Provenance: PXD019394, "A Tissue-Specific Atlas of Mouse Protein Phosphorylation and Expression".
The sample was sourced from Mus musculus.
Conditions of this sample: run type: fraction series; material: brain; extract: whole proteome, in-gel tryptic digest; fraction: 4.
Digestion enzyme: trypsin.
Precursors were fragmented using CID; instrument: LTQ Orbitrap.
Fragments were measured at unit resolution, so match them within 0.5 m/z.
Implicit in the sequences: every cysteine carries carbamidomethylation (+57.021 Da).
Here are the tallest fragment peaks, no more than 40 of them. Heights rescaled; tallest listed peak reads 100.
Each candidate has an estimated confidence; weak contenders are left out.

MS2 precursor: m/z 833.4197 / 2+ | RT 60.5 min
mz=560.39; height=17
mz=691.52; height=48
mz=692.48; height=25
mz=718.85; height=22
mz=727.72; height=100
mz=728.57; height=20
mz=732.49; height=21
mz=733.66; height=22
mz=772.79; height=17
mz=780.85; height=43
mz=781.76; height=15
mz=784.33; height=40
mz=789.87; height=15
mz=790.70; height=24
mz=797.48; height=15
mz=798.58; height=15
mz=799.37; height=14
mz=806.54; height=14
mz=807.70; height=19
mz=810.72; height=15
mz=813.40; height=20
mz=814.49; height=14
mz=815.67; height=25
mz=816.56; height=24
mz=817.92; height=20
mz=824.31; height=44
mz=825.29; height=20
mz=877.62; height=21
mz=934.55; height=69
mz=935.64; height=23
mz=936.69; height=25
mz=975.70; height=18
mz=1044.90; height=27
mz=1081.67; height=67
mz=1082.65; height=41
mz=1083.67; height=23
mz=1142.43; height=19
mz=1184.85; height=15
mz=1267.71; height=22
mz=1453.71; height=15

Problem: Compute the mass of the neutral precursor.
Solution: Result 1664.825 Da; calc: (m/z − 1.00728) × 2.

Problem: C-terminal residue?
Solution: K, lysine.

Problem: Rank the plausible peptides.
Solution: VLGEGEFGSVMEGNLK
Match confidence: 90%

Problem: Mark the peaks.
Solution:
560.39 → y5
691.52 → y6
692.48 → y6 isotope
727.72 → y14++
732.49 → b7
784.33 → y15++
824.31 → precursor-H2O++
877.62 → y8
934.55 → y9
935.64 → y9 isotope
975.70 → b10
1081.67 → y10
1082.65 → y10 isotope
1267.71 → y12
1453.71 → y14

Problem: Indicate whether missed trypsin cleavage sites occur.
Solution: Zero missed sites.